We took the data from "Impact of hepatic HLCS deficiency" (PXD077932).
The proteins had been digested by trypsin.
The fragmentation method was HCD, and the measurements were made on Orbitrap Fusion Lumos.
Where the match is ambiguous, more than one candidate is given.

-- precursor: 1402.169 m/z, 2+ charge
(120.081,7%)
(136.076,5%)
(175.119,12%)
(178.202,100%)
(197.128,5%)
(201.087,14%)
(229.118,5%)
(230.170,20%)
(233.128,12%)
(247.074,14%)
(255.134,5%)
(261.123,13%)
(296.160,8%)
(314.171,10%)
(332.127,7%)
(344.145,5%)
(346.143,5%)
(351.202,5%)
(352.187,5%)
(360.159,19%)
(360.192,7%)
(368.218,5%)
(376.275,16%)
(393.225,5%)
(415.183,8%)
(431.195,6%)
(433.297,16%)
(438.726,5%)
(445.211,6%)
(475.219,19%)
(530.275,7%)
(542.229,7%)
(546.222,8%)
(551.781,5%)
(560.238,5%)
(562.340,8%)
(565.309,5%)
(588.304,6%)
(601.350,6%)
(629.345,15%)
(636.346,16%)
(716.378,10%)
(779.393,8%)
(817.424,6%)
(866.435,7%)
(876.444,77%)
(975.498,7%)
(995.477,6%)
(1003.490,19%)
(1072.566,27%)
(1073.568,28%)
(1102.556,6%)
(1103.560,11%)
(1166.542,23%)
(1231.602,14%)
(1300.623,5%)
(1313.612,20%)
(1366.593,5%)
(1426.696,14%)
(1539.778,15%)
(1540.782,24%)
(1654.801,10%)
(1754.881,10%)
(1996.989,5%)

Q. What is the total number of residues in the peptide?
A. 25 amino acid residues.

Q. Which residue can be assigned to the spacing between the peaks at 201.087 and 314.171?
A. Spacing 113.084 -> leucine or isoleucine (L/I), residue mass 113.084.

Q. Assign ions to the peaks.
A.
immonium F: 120.081
immonium Y: 136.076
y1: 175.119
b2: 201.087
b3-H2O: 296.160
b3: 314.171
int MDV: 346.143
int LMD: 360.159
int PYV: 360.192
y3: 393.225
int ALMD: 431.195
b4: 445.211
int PYVD: 475.219
b5-H2O: 542.229
b5: 560.238
y5: 565.309
int PYVDI: 588.304
y6: 636.346
y8: 866.435
y9: 995.477
y11: 1166.542
y12: 1313.612
y13: 1426.696
y14: 1539.778
y14 isotope: 1540.782
y15: 1654.801

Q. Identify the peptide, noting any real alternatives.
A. EALMDVMPYVDILFGNETEAATFAR
Reliability: 99%

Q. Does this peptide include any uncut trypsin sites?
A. Zero missed sites.

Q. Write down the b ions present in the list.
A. b2, b3, b4 and b5.

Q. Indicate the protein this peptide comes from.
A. Adenosine kinase (Adk, P55264), residues 224 to 248.